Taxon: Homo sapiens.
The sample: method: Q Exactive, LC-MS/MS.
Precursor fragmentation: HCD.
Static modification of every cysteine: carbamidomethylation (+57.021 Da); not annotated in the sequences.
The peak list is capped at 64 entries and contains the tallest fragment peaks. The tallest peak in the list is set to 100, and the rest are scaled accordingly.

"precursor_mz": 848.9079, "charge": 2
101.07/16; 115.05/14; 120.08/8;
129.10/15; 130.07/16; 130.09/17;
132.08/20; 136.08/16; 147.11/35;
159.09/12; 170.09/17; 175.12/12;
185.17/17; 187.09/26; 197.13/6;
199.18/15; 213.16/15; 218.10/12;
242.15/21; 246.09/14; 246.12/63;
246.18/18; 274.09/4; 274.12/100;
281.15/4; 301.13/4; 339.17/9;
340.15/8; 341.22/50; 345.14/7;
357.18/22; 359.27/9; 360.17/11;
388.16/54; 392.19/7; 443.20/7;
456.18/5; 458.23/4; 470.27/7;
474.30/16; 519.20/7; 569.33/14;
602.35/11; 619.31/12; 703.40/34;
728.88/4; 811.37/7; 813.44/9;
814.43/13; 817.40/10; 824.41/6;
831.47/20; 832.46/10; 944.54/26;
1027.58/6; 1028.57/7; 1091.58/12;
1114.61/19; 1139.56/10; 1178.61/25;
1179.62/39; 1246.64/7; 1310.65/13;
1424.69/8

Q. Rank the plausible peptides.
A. SWNMSM[Oxidation]LQTQDLVK
Posterior probability: 99%

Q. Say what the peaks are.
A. 101.07 (immonium Q); 129.10 (y1-H2O); 130.09 (y1-NH3); 147.11 (y1); 159.09 (immonium W); 185.17 (internal-LV-CO); 213.16 (internal-LV); 218.10 (internal-NM-CO); 242.15 (internal-LQ); 246.09 (internal-NM); 246.12 (a2); 246.18 (y2); 274.12 (b2); 301.13 (internal-WN); 345.14 (internal-TQD); 357.18 (internal-QDL); 359.27 (y3); 360.17 (a3); 388.16 (b3); 458.23 (internal-TQDL); 474.30 (y4); 519.20 (b4); 602.35 (y5); 703.40 (y6); 813.44 (y7-H2O); 831.47 (y7); 944.54 (y8); 1027.58 (y9-CH4SO); 1091.58 (y9); 1114.61 (y10-CH4SO); 1178.61 (y10)